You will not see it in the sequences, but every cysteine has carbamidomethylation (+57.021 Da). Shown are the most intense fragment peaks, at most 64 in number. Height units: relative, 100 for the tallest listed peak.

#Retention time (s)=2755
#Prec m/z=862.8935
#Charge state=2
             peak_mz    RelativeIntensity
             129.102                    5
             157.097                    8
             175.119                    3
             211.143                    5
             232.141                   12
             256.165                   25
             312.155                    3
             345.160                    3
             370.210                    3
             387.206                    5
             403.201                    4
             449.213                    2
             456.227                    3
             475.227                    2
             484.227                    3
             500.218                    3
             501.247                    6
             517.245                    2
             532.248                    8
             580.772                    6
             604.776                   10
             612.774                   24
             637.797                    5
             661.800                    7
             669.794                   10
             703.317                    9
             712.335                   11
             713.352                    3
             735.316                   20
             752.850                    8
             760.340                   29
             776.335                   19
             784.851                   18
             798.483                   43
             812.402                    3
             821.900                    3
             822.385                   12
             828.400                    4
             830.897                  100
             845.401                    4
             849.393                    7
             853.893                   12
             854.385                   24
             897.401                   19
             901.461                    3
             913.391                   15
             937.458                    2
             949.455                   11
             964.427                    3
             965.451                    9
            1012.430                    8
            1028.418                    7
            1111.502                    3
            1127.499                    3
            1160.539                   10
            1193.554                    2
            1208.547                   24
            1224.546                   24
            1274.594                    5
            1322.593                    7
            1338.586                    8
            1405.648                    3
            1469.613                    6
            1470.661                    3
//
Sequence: GVVM[Oxidation]NPVDHPMGGGEGR
Chance of being right: 75%
Runners-up: GVVMNPVDHPM[Oxidation]GGGEGR (20%)
Localization is not certain.
Matched peaks (best match): 129.102 -> a_2; 157.097 -> b_2; 175.119 -> y_1; 232.141 -> y_2; 256.165 -> b_3; 312.155 -> int PVD; 403.201 -> b_4; 449.213 -> int PVDH; 475.227 -> y_5; 500.218 -> b_5-NH3; 517.245 -> b_5; 532.248 -> y_6; 604.776 -> y_12++; 661.800 -> y_13++; 703.317 -> y_14-CH4SO++; 735.316 -> y_14++; 752.850 -> y_15-CH4SO++; 760.340 -> y_8; 776.335 -> y_15-NH3++; 784.851 -> y_15++; 828.400 -> b_8; 830.897 -> p-CH4SO++; 853.893 -> p-H2O++; 854.385 -> p-NH3++; 897.401 -> y_9; 937.458 -> a_9; 965.451 -> b_9; 1012.430 -> y_10; 1111.502 -> y_11; 1193.554 -> b_11; 1208.547 -> y_12; 1322.593 -> y_13

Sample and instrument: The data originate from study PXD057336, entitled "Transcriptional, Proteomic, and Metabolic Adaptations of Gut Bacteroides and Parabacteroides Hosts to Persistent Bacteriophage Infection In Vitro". Digestion enzyme: trypsin. Tandem mass spectra were obtained on Orbitrap Exploris 480 by means of HCD fragmentation.